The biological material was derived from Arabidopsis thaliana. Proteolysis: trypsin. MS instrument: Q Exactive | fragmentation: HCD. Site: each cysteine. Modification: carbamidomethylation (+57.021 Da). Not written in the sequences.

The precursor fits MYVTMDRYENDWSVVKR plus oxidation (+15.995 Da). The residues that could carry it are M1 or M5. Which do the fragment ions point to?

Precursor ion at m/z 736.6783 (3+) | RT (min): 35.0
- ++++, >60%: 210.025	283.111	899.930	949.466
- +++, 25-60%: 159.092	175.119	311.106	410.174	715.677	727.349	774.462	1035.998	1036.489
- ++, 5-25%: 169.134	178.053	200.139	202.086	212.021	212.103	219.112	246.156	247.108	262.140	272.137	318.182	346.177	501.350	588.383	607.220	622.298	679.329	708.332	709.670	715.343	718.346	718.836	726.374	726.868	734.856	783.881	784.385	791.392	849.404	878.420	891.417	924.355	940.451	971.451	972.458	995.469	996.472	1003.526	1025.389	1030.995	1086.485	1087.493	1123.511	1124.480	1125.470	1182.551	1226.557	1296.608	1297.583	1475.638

Judged by b2 at 311.106, y14++ at 899.930 and y15++ at 949.466, the fit is to M1 and not to M5. It is on M1, making the peptide M(ox)YVTMDRYENDWSVVKR.

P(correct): 0.99
Fragment assignments: 899.930: y14++, 949.466: y15++, 283.111: a2, 774.462: y6, 175.119: y1, 159.092: imm W, 311.106: b2, 715.677: precursor-CH4SO+++ iso1, 410.174: b3, 849.404: y13++, 588.383: y5, 1030.995: y16++, 726.374: y11++, 346.177: b3-CH4SO, 715.343: precursor-CH4SO+++, 247.108: b2-CH4SO, 891.417: y14-NH3++, 940.451: y15-H2O++, 784.385: y12++ iso1, 1003.526: y8, 783.881: y12++, 501.350: y4, 272.137: int(DR)